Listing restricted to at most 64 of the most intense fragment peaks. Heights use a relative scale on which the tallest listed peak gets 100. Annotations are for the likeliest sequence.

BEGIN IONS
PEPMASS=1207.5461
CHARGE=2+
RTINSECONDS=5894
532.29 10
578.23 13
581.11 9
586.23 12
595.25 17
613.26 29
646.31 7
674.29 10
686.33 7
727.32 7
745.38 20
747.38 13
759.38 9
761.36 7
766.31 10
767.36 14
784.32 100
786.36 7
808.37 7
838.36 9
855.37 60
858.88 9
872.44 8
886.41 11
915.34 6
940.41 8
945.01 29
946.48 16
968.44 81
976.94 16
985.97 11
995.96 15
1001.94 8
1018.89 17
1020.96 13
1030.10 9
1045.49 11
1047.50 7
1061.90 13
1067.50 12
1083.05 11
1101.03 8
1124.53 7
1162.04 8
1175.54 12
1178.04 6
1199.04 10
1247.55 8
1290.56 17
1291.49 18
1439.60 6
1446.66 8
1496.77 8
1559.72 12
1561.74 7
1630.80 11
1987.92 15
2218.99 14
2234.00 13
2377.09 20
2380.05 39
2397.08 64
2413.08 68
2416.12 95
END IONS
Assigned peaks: 784.32 y7, 968.44 y9, 855.37 y8, 613.26 y5, 745.38 b7, 595.25 y5-H2O, 1290.56 b12, 946.48 b9, 1987.92 b19, 1175.54 prec-CH4SO(2+), 1559.72 b15, 1067.50 y10, 1630.80 b16, 1199.04 prec-NH3(2+), 766.31 y7-H2O, 1446.66 b14, 1124.53 y11
Sequence: VLSAM(ox)INSNDDNGVLAGNWSGTY
Match confidence: 90%
Mods: oxidation on M5; Molecular formula: C102H156N28O38S; Calculated mass: 2413.0856 Da; Error: -3.3 ppm; Matched intensity: 38%; Cleavages seen: 9 of 22; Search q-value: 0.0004; Protein match: Protein-glutamine gamma-glutamyltransferase E (TGM3, Q08188); Residues: 219-241; Termini: one end was not made by the enzyme

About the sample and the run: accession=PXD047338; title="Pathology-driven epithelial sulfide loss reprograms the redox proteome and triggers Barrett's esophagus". Sample origin: Homo sapiens. enzyme=trypsin. Run on timsTOF Pro 2.